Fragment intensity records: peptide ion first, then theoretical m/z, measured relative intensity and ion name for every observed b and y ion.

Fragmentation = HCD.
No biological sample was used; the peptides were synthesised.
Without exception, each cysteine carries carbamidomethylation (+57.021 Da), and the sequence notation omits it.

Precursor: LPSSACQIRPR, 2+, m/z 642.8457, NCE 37
> 586.304 1.00 <y10++>
> 272.172 0.23 <y2>
> 175.119 0.22 <y1>
> 211.144 0.10 <b2>
> 1074.547 0.09 <y9>
> 537.777 0.07 <y9++>
> 987.515 0.07 <y8>
> 829.446 0.06 <y6>
> 1013.520 0.06 <b9>
> 428.273 0.04 <y3>
> 1171.600 0.04 <y10>
> 335.211 0.03 <y5++>
> 494.261 0.03 <y8++>
> 456.245 0.03 <b5>
> 298.176 0.03 <b3>

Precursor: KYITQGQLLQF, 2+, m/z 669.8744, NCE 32
> 932.520 1.00 <b8>
> 819.436 0.75 <b7>
> 1045.604 0.41 <b9>
> 166.086 0.34 <y1>
> 294.145 0.29 <y2>
> 405.250 0.26 <b3>
> 634.356 0.16 <b5>
> 691.377 0.10 <b6>
> 506.297 0.09 <b4>
> 466.764 0.09 <b8++>
> 292.166 0.06 <b2>
> 523.306 0.06 <b9++>
> 1173.663 0.04 <b10>
> 346.192 0.04 <b6++>
> 407.229 0.04 <y3>

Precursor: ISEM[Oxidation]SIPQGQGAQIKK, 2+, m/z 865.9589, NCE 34
> 1054.600 1.00 <y10>
> 829.489 0.12 <y8>
> 644.409 0.07 <y6>
> 527.804 0.06 <y10++>
> 477.201 0.06 <b4>
> 275.208 0.06 <y2>
> 564.233 0.05 <b5>
> 1254.716 0.05 <y12>
> 330.166 0.04 <b3>
> 1167.684 0.04 <y11>
> 516.350 0.03 <y4>
> 201.123 0.03 <b2>
> 957.548 0.03 <y9>
> 388.292 0.02 <y3>
> 587.388 0.02 <y5>
> 147.113 0.02 <y1>
> 772.468 0.01 <y7>
> 677.317 0.01 <b6>
> 701.380 0.01 <y13++>
> 765.901 0.01 <y14++>
> 584.346 0.01 <y11++>
> 809.417 0.01 <y15++>
> 1401.752 0.01 <y13>
> 479.277 0.01 <y9++>

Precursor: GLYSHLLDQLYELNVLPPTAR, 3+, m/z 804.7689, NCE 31
> 541.309 1.00 <y5>
> 654.393 0.53 <y6>
> 867.505 0.25 <y8>
> 1027.521 0.17 <b9>
> 271.158 0.17 <y5++>
> 1140.605 0.16 <b10>
> 753.462 0.15 <y7>
> 879.957 0.11 <b15++>
> 716.859 0.11 <b12++>
> 1432.711 0.10 <b12>
> 444.257 0.08 <y4>
> 570.806 0.07 <b10++>
> 1303.668 0.07 <b11>
> 652.338 0.07 <b11++>
> 784.435 0.07 <b7>
> 514.264 0.06 <b9++>
> 899.462 0.06 <b8>
> 980.589 0.06 <y9>
> 1109.631 0.05 <y10>
> 671.351 0.05 <b6>
> 773.401 0.04 <b13++>
> 175.119 0.04 <y1>
> 830.422 0.03 <b14++>
> 558.267 0.02 <b5>
> 246.156 0.02 <y2>
> 171.113 0.02 <b2>

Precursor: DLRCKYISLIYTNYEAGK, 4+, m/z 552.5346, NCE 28
> 575.308 1.00 <b9++>
> 631.850 0.82 <b10++>
> 567.277 0.46 <y5>
> 681.320 0.46 <y6>
> 782.368 0.41 <y7>
> 229.118 0.40 <b2>
> 713.382 0.38 <b11++>
> 147.113 0.30 <y1>
> 275.171 0.28 <y3>
> 404.214 0.26 <y4>
> 518.766 0.14 <b8++>
> 945.431 0.14 <y8>
> 391.688 0.14 <y7++>
> 473.219 0.13 <y8++>
> 204.134 0.12 <y2>
> 820.927 0.11 <b13++>
> 673.345 0.08 <b5>
> 475.250 0.08 <b7++>
> 509.606 0.07 <b12+++>

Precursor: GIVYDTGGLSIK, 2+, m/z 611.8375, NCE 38
> 171.113 1.00 <b2>
> 790.430 0.96 <y8>
> 953.494 0.94 <y9>
> 675.404 0.86 <y7>
> 347.229 0.63 <y3>
> 574.356 0.40 <y6>
> 270.181 0.36 <b3>
> 147.113 0.34 <y1>
> 1052.562 0.27 <y10>
> 517.334 0.24 <y5>
> 460.313 0.19 <y4>
> 260.197 0.15 <y2>
> 706.341 0.03 <b7>

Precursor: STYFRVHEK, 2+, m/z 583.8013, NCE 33
> 891.447 1.00 <b7>
> 978.516 0.96 <y7>
> 815.452 0.70 <y6>
> 1020.490 0.45 <b8>
> 655.320 0.44 <b5>
> 276.155 0.41 <y2>
> 540.285 0.40 <y8++>
> 489.761 0.40 <y7++>
> 510.749 0.40 <b8++>
> 147.113 0.38 <y1>
> 754.388 0.38 <b6>
> 446.227 0.34 <b7++>
> 189.087 0.33 <b2>
> 413.214 0.23 <y3>
> 668.384 0.22 <y5>
> 512.283 0.10 <y4>
> 408.230 0.09 <y6++>
> 1079.563 0.05 <y8>
> 352.150 0.03 <b3>

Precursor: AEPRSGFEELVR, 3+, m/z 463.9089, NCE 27
> 595.320 1.00 <y10++>
> 201.087 0.11 <b2>
> 516.314 0.04 <y4>
> 387.271 0.03 <y3>
> 175.119 0.02 <y1>
> 645.357 0.02 <y5>
> 659.841 0.02 <y11++>
> 274.187 0.02 <y2>
> 936.479 0.01 <y8>
> 546.793 0.01 <y9++>
> 745.363 0.01 <b7>
> 874.405 0.01 <b8>
> 598.294 0.01 <b6>
> 1003.448 0.01 <b9>
> 194.139 0.01 <y3++>
> 437.706 0.01 <b8++>
> 373.185 0.01 <b7++>
> 258.661 0.01 <y4++>

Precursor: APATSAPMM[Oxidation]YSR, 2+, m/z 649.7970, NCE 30
> 800.343 1.00 <y6>
> 958.412 0.52 <y8>
> 169.097 0.51 <b2>
> 1059.460 0.44 <y9>
> 1130.497 0.36 <y10>
> 871.380 0.32 <y7>
> 614.278 0.31 <y11++>
> 240.134 0.23 <b3>
> 341.182 0.14 <b4>
> 400.675 0.13 <y6++>
> 428.214 0.12 <b5>
> 499.251 0.08 <b6>
> 175.119 0.04 <y1>
> 436.194 0.04 <y7++>
> 262.151 0.04 <y2>
> 703.290 0.03 <y5>
> 425.214 0.03 <y3>
> 572.250 0.02 <y4>
> 1227.550 0.01 <y11>

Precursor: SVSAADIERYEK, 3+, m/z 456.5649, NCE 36
> 147.113 1.00 <y1>
> 952.473 0.72 <y7>
> 837.446 0.62 <y6>
> 1023.511 0.61 <y8>
> 724.362 0.54 <y5>
> 187.108 0.46 <b2>
> 276.155 0.33 <y2>
> 512.259 0.28 <y8++>
> 595.320 0.24 <y4>
> 419.227 0.16 <y6++>
> 476.740 0.15 <y7++>
> 591.293 0.12 <y10++>
> 439.219 0.07 <y3>
> 1094.548 0.05 <y9>
> 547.777 0.05 <y9++>

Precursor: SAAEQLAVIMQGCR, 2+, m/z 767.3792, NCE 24
> 934.460 1.00 <y8>
> 764.354 0.90 <y6>
> 863.423 0.64 <y7>
> 651.270 0.61 <y5>
> 1047.544 0.41 <y9>
> 770.404 0.29 <b8>
> 600.299 0.26 <b6>
> 671.336 0.25 <b7>
> 520.230 0.25 <y4>
> 392.171 0.23 <y3>
> 1175.602 0.19 <y10>
> 883.488 0.17 <b9>
> 487.215 0.16 <b5>
> 359.156 0.13 <b4>
> 230.114 0.09 <b3>
> 159.076 0.05 <b2>
> 1014.529 0.05 <b10>
> 335.150 0.04 <y2>
> 175.119 0.04 <y1>
> 1304.645 0.04 <y11>
> 588.305 0.03 <y10++>
> 652.826 0.03 <y11++>
> 1142.587 0.03 <b11>
> 688.345 0.03 <y12++>
> 1375.682 0.01 <y12>
> 1199.609 0.01 <b12>

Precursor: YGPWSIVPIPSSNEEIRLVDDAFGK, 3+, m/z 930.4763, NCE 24
> 994.010 1.00 <y18++>
> 1043.544 0.39 <y19++>
> 888.942 0.21 <y16++>
> 803.409 0.13 <b7>
> 1100.086 0.13 <y20++>
> 1143.602 0.12 <y21++>
> 704.340 0.07 <b6>
> 591.256 0.04 <b5>
> 504.224 0.04 <b4>
> 537.267 0.03 <y5>
> 422.240 0.03 <y4>
> 1236.642 0.03 <y22++>
> 1013.545 0.02 <b9>
> 318.145 0.02 <b3>
> 945.484 0.01 <y17++>
> 204.134 0.01 <y2>
> 1776.876 0.01 <y16>
> 652.294 0.01 <y6>
> 864.446 0.01 <y8>
> 351.203 0.01 <y3>
> 900.461 0.01 <b8>
> 567.319 0.01 <y10++>
> 221.092 0.01 <b2>
> 1313.679 0.01 <y24++>
> 751.362 0.01 <y7>

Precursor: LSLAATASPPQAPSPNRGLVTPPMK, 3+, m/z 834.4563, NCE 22
> 893.985 1.00 <y17++>
> 937.501 0.91 <y18++>
> 1023.544 0.56 <y20++>
> 973.020 0.47 <y19++>
> 1059.062 0.37 <y21++>
> 1094.581 0.16 <y22++>
> 385.245 0.16 <b4>
> 456.282 0.13 <b5>
> 697.385 0.13 <y13++>
> 628.366 0.09 <b7>
> 715.398 0.08 <b8>
> 472.259 0.08 <y4>
> 557.329 0.07 <b6>
> 314.207 0.06 <b3>
> 845.459 0.05 <y16++>
> 201.123 0.05 <b2>
> 1151.123 0.02 <y23++>
> 573.307 0.02 <y5>
> 1037.563 0.02 <b11>
> 732.903 0.01 <y14++>

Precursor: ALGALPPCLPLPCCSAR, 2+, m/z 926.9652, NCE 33
> 714.333 1.00 <y12++>
> 1427.659 0.46 <y12>
> 960.439 0.30 <y8>
> 313.187 0.24 <b4>
> 242.150 0.18 <b3>
> 1330.606 0.13 <y11>
> 750.302 0.13 <y6>
> 665.807 0.06 <y11++>
> 1073.523 0.06 <y9>
> 1233.554 0.04 <y10>
> 426.271 0.04 <b5>
> 185.128 0.03 <b2>
> 175.119 0.03 <y1>
> 780.407 0.01 <b8>
> 480.723 0.01 <y8++>
> 523.324 0.01 <b6>
> 893.491 0.01 <b9>
> 863.386 0.01 <y7>